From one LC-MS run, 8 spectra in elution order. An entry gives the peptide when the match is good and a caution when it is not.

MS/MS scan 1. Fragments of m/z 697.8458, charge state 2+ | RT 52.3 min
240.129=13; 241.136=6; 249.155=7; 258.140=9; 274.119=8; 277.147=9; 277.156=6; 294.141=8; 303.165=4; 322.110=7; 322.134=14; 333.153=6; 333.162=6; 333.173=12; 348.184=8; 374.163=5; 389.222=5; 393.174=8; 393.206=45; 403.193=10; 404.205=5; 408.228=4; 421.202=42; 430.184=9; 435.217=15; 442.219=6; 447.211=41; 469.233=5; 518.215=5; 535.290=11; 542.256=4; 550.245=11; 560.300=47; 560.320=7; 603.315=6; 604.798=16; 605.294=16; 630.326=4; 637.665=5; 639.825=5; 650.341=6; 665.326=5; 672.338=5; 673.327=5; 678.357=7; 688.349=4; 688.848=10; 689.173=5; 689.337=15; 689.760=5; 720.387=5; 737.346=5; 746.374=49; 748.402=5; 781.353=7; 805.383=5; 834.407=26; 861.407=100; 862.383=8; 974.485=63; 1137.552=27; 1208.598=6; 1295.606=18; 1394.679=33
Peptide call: VSAYIDWINE[Carbamidomethyl]K
Posterior probability: 70%
Also possible: VSAYIDWINEK[Carbamidomethyl] [5%]; other [25%]
These differ only in where the modification sits.
Labelled peaks (top candidate):
240.129=13 [b3-H2O]; 241.136=6 [?]; 249.155=7 [?]; 258.140=9 [b3]; 274.119=8 [?]; 277.147=9 [?]; 277.156=6 [?]; 294.141=8 [?]; 303.165=4 [?]; 322.110=7 [?]; 322.134=14 [internal SAY]; 333.153=6 [?]; 333.162=6 [?]; 333.173=12 [y2]; 348.184=8 [?]; 374.163=5 [?]; 389.222=5 [?]; 393.174=8 [?]; 393.206=45 [a4]; 403.193=10 [b4-H2O]; 404.205=5 [?]; 408.228=4 [?]; 421.202=42 [b4]; 430.184=9 [y3-NH3]; 435.217=15 [internal SAYI]; 442.219=6 [?]; 447.211=41 [y3]; 469.233=5 [?]; 518.215=5 [?]; 535.290=11 [?]; 542.256=4 [?]; 550.245=11 [?]; 560.300=47 [y4]; 560.320=7 [?]; 603.315=6 [?]; 604.798=16 [y9²⁺]; 605.294=16 [?]; 630.326=4 [?]; 637.665=5 [?]; 639.825=5 [?]; 650.341=6 [?]; 665.326=5 [?]; 672.338=5 [?]; 673.327=5 [?]; 678.357=7 [?]; 688.349=4 [?]; 688.848=10 [precursor-H2O²⁺]; 689.173=5 [?]; 689.337=15 [precursor-NH3²⁺]; 689.760=5 [?]; 720.387=5 [?]; 737.346=5 [?]; 746.374=49 [y5]; 748.402=5 [?]; 781.353=7 [?]; 805.383=5 [?]; 834.407=26 [?]; 861.407=100 [y6]; 862.383=8 [?]; 974.485=63 [y7]; 1137.552=27 [y8]; 1208.598=6 [y9]; 1295.606=18 [y10]; 1394.679=33 [precursor]

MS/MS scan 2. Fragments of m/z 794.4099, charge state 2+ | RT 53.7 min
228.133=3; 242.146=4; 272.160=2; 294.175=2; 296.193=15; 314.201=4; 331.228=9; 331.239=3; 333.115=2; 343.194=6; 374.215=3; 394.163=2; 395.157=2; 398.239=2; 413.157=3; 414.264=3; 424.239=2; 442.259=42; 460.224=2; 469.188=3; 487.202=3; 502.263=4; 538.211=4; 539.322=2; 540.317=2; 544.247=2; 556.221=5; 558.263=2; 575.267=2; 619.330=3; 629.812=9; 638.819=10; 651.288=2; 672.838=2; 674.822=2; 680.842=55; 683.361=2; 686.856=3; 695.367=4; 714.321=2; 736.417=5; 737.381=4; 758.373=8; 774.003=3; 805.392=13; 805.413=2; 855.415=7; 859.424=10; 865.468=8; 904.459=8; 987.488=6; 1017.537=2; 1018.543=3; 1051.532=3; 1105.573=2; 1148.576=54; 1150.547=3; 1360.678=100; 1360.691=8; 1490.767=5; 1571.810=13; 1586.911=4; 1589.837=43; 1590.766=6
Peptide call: [Carbamidomethyl]-AVPIYQTSSYVFR
Posterior probability: 35%
Also possible: other [65%]
Labelled peaks:
228.133=3 [b2]; 242.146=4 [?]; 272.160=2 [?]; 294.175=2 [?]; 296.193=15 [?]; 314.201=4 [?]; 331.228=9 [?]; 331.239=3 [?]; 333.115=2 [?]; 343.194=6 [?]; 374.215=3 [?]; 394.163=2 [?]; 395.157=2 [?]; 398.239=2 [?]; 413.157=3 [?]; 414.264=3 [?]; 424.239=2 [?]; 442.259=42 [?]; 460.224=2 [?]; 469.188=3 [?]; 487.202=3 [?]; 502.263=4 [?]; 538.211=4 [?]; 539.322=2 [?]; 540.317=2 [?]; 544.247=2 [?]; 556.221=5 [?]; 558.263=2 [?]; 575.267=2 [?]; 619.330=3 [?]; 629.812=9 [?]; 638.819=10 [?]; 651.288=2 [?]; 672.838=2 [?]; 674.822=2 [?]; 680.842=55 [y11²⁺]; 683.361=2 [?]; 686.856=3 [?]; 695.367=4 [?]; 714.321=2 [?]; 736.417=5 [?]; 737.381=4 [?]; 758.373=8 [y6]; 774.003=3 [?]; 805.392=13 [?]; 805.413=2 [?]; 855.415=7 [?]; 859.424=10 [y7]; 865.468=8 [?]; 904.459=8 [?]; 987.488=6 [y8]; 1017.537=2 [?]; 1018.543=3 [?]; 1051.532=3 [?]; 1105.573=2 [?]; 1148.576=54 [?]; 1150.547=3 [y9]; 1360.678=100 [?]; 1360.691=8 [y11]; 1490.767=5 [?]; 1571.810=13 [?]; 1586.911=4 [?]; 1589.837=43 [?]; 1590.766=6 [?]

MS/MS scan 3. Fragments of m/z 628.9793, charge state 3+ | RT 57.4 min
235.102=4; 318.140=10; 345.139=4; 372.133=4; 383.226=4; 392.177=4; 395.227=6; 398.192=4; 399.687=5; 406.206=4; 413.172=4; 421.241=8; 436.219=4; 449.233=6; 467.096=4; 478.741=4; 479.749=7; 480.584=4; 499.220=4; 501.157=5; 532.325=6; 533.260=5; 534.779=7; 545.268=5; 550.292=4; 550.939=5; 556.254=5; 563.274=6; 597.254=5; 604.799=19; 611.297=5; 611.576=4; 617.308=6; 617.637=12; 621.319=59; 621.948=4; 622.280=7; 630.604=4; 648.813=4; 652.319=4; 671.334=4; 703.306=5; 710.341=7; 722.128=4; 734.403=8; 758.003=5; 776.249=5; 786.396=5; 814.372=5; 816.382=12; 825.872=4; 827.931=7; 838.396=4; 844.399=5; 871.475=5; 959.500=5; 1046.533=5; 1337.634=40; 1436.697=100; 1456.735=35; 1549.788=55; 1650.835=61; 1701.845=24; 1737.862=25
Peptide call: FSTIVEYSSHIPEFTK
Posterior probability: 99%
Also possible: none
Labelled peaks:
235.102=4 [?]; 318.140=10 [b3-H2O]; 345.139=4 [?]; 372.133=4 [?]; 383.226=4 [?]; 392.177=4 [internal VEY]; 395.227=6 [y3]; 398.192=4 [?]; 399.687=5 [?]; 406.206=4 [?]; 413.172=4 [?]; 421.241=8 [a4]; 436.219=4 [?]; 449.233=6 [b4]; 467.096=4 [?]; 478.741=4 [?]; 479.749=7 [y8²⁺]; 480.584=4 [?]; 499.220=4 [?]; 501.157=5 [?]; 532.325=6 [?]; 533.260=5 [?]; 534.779=7 [?]; 545.268=5 [?]; 550.292=4 [?]; 550.939=5 [?]; 556.254=5 [?]; 563.274=6 [?]; 597.254=5 [?]; 604.799=19 [y10²⁺]; 611.297=5 [?]; 611.576=4 [?]; 617.308=6 [?]; 617.637=12 [?]; 621.319=59 [y5]; 621.948=4 [?]; 622.280=7 [?]; 630.604=4 [?]; 648.813=4 [?]; 652.319=4 [?]; 671.334=4 [?]; 703.306=5 [?]; 710.341=7 [y12-NH3²⁺]; 722.128=4 [?]; 734.403=8 [y6]; 758.003=5 [?]; 776.249=5 [?]; 786.396=5 [?]; 814.372=5 [?]; 816.382=12 [?]; 825.872=4 [?]; 827.931=7 [?]; 838.396=4 [?]; 844.399=5 [?]; 871.475=5 [y7]; 959.500=5 [?]; 1046.533=5 [?]; 1337.634=40 [y11]; 1436.697=100 [y12]; 1456.735=35 [?]; 1549.788=55 [y13]; 1650.835=61 [y14]; 1701.845=24 [?]; 1737.862=25 [y15]

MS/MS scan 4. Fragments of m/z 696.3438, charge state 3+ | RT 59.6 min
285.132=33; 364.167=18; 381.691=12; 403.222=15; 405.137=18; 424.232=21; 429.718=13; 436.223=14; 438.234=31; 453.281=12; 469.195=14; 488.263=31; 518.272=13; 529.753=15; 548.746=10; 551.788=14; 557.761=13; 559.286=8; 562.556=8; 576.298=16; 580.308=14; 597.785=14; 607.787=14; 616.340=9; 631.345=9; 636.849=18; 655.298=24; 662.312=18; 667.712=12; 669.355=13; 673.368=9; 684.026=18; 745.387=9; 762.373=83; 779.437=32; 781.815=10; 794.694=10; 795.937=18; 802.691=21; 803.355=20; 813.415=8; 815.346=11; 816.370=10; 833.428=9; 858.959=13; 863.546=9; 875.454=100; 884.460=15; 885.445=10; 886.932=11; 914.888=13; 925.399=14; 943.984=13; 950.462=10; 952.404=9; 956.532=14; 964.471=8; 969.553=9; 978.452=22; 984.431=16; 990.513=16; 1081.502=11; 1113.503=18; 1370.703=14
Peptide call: TSKPYANLVGQLC[Carbamidomethyl]HPTMGI
Posterior probability: 80%
Also possible: other [20%]
Labelled peaks:
285.132=33 [?]; 364.167=18 [?]; 381.691=12 [b7²⁺]; 403.222=15 [?]; 405.137=18 [?]; 424.232=21 [?]; 429.718=13 [b8-NH3²⁺]; 436.223=14 [?]; 438.234=31 [b8²⁺]; 453.281=12 [?]; 469.195=14 [?]; 488.263=31 [?]; 518.272=13 [y5]; 529.753=15 [?]; 548.746=10 [y10-NH3²⁺]; 551.788=14 [?]; 557.761=13 [?]; 559.286=8 [b5-H2O]; 562.556=8 [?]; 576.298=16 [?]; 580.308=14 [b11²⁺]; 597.785=14 [y11-H2O²⁺]; 607.787=14 [?]; 616.340=9 [?]; 631.345=9 [?]; 636.849=18 [b12²⁺]; 655.298=24 [?]; 662.312=18 [?]; 667.712=12 [?]; 669.355=13 [?]; 673.368=9 [?]; 684.026=18 [?]; 745.387=9 [?]; 762.373=83 [b7]; 779.437=32 [?]; 781.815=10 [?]; 794.694=10 [?]; 795.937=18 [?]; 802.691=21 [?]; 803.355=20 [?]; 813.415=8 [?]; 815.346=11 [y7]; 816.370=10 [?]; 833.428=9 [?]; 858.959=13 [?]; 863.546=9 [?]; 875.454=100 [b8]; 884.460=15 [b16²⁺]; 885.445=10 [?]; 886.932=11 [?]; 914.888=13 [?]; 925.399=14 [?]; 943.984=13 [?]; 950.462=10 [?]; 952.404=9 [?]; 956.532=14 [b9-H2O]; 964.471=8 [?]; 969.553=9 [?]; 978.452=22 [?]; 984.431=16 [?]; 990.513=16 [?]; 1081.502=11 [?]; 1113.503=18 [y10]; 1370.703=14 [?]

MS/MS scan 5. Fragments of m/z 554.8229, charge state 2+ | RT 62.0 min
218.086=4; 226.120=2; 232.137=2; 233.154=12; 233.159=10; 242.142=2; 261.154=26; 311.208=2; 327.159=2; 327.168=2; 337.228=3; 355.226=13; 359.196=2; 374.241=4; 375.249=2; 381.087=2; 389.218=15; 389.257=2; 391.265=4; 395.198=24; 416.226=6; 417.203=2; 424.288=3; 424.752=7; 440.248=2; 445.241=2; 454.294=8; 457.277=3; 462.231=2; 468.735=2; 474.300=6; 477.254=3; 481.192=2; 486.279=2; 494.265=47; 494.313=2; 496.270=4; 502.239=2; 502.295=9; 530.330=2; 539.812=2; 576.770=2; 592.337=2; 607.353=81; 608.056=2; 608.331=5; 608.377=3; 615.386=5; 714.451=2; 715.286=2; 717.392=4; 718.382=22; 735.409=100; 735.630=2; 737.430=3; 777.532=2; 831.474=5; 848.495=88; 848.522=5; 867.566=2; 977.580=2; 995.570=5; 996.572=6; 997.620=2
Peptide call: LFLQIVYGR
Posterior probability: 99%
Also possible: none
Labelled peaks:
218.086=4 [?]; 226.120=2 [?]; 232.137=2 [y2]; 233.154=12 [?]; 233.159=10 [a2]; 242.142=2 [?]; 261.154=26 [b2]; 311.208=2 [?]; 327.159=2 [?]; 327.168=2 [?]; 337.228=3 [?]; 355.226=13 [?]; 359.196=2 [?]; 374.241=4 [b3]; 375.249=2 [?]; 381.087=2 [?]; 389.218=15 [internal FLQ]; 389.257=2 [?]; 391.265=4 [?]; 395.198=24 [y3]; 416.226=6 [?]; 417.203=2 [?]; 424.288=3 [?]; 424.752=7 [y7²⁺]; 440.248=2 [?]; 445.241=2 [?]; 454.294=8 [?]; 457.277=3 [?]; 462.231=2 [?]; 468.735=2 [?]; 474.300=6 [?]; 477.254=3 [y4-NH3]; 481.192=2 [?]; 486.279=2 [?]; 494.265=47 [y4]; 494.313=2 [?]; 496.270=4 [?]; 502.239=2 [?]; 502.295=9 [b4]; 530.330=2 [?]; 539.812=2 [?]; 576.770=2 [?]; 592.337=2 [?]; 607.353=81 [y5]; 608.056=2 [?]; 608.331=5 [?]; 608.377=3 [?]; 615.386=5 [b5]; 714.451=2 [b6]; 715.286=2 [?]; 717.392=4 [?]; 718.382=22 [y6-NH3]; 735.409=100 [y6]; 735.630=2 [?]; 737.430=3 [?]; 777.532=2 [?]; 831.474=5 [y7-NH3]; 848.495=88 [y7]; 848.522=5 [?]; 867.566=2 [?]; 977.580=2 [?]; 995.570=5 [y8]; 996.572=6 [y8 iso1]; 997.620=2 [?]

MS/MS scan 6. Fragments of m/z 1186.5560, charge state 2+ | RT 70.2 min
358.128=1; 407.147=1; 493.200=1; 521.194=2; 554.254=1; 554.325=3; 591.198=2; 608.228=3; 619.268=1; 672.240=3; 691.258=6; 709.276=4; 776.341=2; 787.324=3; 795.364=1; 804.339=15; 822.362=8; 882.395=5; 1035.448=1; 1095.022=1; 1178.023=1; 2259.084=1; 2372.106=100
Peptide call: NAGDYSTLPDIVLMQDNSYQK
Posterior probability: 90%
Also possible: none
Labelled peaks:
358.128=1 [?]; 407.147=1 [?]; 493.200=1 [a5]; 521.194=2 [b5]; 554.254=1 [?]; 554.325=3 [?]; 591.198=2 [b6-NH3]; 608.228=3 [b6]; 619.268=1 [?]; 672.240=3 [?]; 691.258=6 [b7-H2O]; 709.276=4 [b7]; 776.341=2 [?]; 787.324=3 [?]; 795.364=1 [?]; 804.339=15 [b8-H2O]; 822.362=8 [b8]; 882.395=5 [y7]; 1035.448=1 [?]; 1095.022=1 [?]; 1178.023=1 [precursor-NH3²⁺]; 2259.084=1 [?]; 2372.106=100 [precursor]

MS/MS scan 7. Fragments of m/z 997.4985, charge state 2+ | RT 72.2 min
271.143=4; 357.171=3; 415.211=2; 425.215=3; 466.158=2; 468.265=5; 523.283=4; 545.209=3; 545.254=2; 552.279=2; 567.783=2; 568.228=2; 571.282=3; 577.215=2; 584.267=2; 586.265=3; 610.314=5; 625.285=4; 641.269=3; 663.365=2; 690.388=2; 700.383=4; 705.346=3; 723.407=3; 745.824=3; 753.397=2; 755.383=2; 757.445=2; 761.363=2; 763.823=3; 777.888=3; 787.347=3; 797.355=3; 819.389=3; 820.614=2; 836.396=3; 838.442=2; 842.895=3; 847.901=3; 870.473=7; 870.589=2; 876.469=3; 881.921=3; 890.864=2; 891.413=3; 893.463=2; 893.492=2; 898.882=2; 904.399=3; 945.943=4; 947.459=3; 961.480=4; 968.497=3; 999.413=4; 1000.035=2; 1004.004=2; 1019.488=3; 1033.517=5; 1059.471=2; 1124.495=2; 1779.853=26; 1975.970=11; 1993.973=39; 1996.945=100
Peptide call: LTPEQTQYYFLSGFTAK
Posterior probability: 80%
Also possible: other [20%]
Labelled peaks:
271.143=4 [?]; 357.171=3 [?]; 415.211=2 [?]; 425.215=3 [?]; 466.158=2 [?]; 468.265=5 [?]; 523.283=4 [y5]; 545.209=3 [?]; 545.254=2 [?]; 552.279=2 [?]; 567.783=2 [?]; 568.228=2 [?]; 571.282=3 [?]; 577.215=2 [?]; 584.267=2 [?]; 586.265=3 [?]; 610.314=5 [y6]; 625.285=4 [?]; 641.269=3 [?]; 663.365=2 [?]; 690.388=2 [?]; 700.383=4 [?]; 705.346=3 [?]; 723.407=3 [y7]; 745.824=3 [?]; 753.397=2 [?]; 755.383=2 [?]; 757.445=2 [?]; 761.363=2 [?]; 763.823=3 [?]; 777.888=3 [?]; 787.347=3 [?]; 797.355=3 [?]; 819.389=3 [?]; 820.614=2 [?]; 836.396=3 [?]; 838.442=2 [?]; 842.895=3 [?]; 847.901=3 [?]; 870.473=7 [y8]; 870.589=2 [?]; 876.469=3 [?]; 881.921=3 [y15-NH3²⁺]; 890.864=2 [?]; 891.413=3 [?]; 893.463=2 [?]; 893.492=2 [?]; 898.882=2 [?]; 904.399=3 [?]; 945.943=4 [?]; 947.459=3 [?]; 961.480=4 [b8]; 968.497=3 [?]; 999.413=4 [?]; 1000.035=2 [?]; 1004.004=2 [?]; 1019.488=3 [?]; 1033.517=5 [y9]; 1059.471=2 [?]; 1124.495=2 [?]; 1779.853=26 [y15]; 1975.970=11 [?]; 1993.973=39 [precursor]; 1996.945=100 [?]

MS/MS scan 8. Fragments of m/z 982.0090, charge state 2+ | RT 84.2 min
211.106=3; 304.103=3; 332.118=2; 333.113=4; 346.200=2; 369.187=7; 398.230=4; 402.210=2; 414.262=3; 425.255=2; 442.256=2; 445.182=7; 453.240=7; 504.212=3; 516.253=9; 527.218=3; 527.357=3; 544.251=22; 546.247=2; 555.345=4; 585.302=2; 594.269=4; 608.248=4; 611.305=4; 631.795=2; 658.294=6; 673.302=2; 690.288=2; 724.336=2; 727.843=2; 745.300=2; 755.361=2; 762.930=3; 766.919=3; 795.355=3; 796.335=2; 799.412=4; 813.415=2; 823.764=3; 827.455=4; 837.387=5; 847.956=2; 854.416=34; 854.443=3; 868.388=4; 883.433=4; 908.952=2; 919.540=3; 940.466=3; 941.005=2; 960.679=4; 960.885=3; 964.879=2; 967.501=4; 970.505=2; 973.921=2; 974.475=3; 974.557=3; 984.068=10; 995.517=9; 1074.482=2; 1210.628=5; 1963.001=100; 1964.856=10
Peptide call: VGNC[Carbamidomethyl]LPLELIPVGTMVHN
Posterior probability: 90%
Also possible: none
Labelled peaks:
211.106=3 [?]; 304.103=3 [?]; 332.118=2 [?]; 333.113=4 [?]; 346.200=2 [?]; 369.187=7 [y3]; 398.230=4 [?]; 402.210=2 [?]; 414.262=3 [?]; 425.255=2 [?]; 442.256=2 [?]; 445.182=7 [internal GNC[Carbamidomethyl]L]; 453.240=7 [?]; 504.212=3 [?]; 516.253=9 [?]; 527.218=3 [?]; 527.357=3 [?]; 544.251=22 [b5]; 546.247=2 [?]; 555.345=4 [?]; 585.302=2 [internal PVGTMV]; 594.269=4 [?]; 608.248=4 [?]; 611.305=4 [?]; 631.795=2 [?]; 658.294=6 [y6]; 673.302=2 [?]; 690.288=2 [?]; 724.336=2 [?]; 727.843=2 [?]; 745.300=2 [?]; 755.361=2 [?]; 762.930=3 [?]; 766.919=3 [y14²⁺]; 795.355=3 [?]; 796.335=2 [?]; 799.412=4 [?]; 813.415=2 [?]; 823.764=3 [?]; 827.455=4 [?]; 837.387=5 [y8-NH3]; 847.956=2 [?]; 854.416=34 [y8]; 854.443=3 [?]; 868.388=4 [?]; 883.433=4 [b8]; 908.952=2 [?]; 919.540=3 [?]; 940.466=3 [?]; 941.005=2 [?]; 960.679=4 [?]; 960.885=3 [?]; 964.879=2 [?]; 967.501=4 [y9]; 970.505=2 [?]; 973.921=2 [?]; 974.475=3 [?]; 974.557=3 [?]; 984.068=10 [?]; 995.517=9 [?]; 1074.482=2 [?]; 1210.628=5 [?]; 1963.001=100 [precursor]; 1964.856=10 [?]

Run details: The protease used was trypsin.